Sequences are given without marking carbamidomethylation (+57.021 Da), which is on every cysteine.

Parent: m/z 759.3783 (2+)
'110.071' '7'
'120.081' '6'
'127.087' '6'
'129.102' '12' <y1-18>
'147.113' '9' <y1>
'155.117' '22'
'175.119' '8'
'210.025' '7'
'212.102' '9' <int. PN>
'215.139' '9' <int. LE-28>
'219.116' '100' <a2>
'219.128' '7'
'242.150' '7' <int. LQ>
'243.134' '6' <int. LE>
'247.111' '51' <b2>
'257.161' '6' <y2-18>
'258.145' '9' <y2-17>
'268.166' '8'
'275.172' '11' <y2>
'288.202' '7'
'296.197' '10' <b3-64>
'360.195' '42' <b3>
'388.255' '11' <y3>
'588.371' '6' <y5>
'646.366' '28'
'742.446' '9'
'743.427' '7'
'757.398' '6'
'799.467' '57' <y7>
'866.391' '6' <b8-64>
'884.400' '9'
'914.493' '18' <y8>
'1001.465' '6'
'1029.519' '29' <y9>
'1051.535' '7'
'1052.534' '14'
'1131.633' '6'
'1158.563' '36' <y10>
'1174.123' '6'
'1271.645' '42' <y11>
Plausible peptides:
1. M(ox)VLEDDPNSLLQK - 99%
Modifications: oxidation on M1; Monoisotopic mass: 1516.7443 Da; Matched intensity: 74%; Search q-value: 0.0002; Measured neutral mass: 1516.742 Da

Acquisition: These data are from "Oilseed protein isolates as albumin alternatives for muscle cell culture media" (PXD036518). Sample conditions: organism: Glycine max; material: soybean protein isolate; extract: alkaline extraction, acid precipitation, soluble at pH 7.2, ultrafiltration 3 kDa. The peptides come from proteins digested with trypsin. Instrument used: Orbitrap Exploris 480. Fragmentation used: HCD.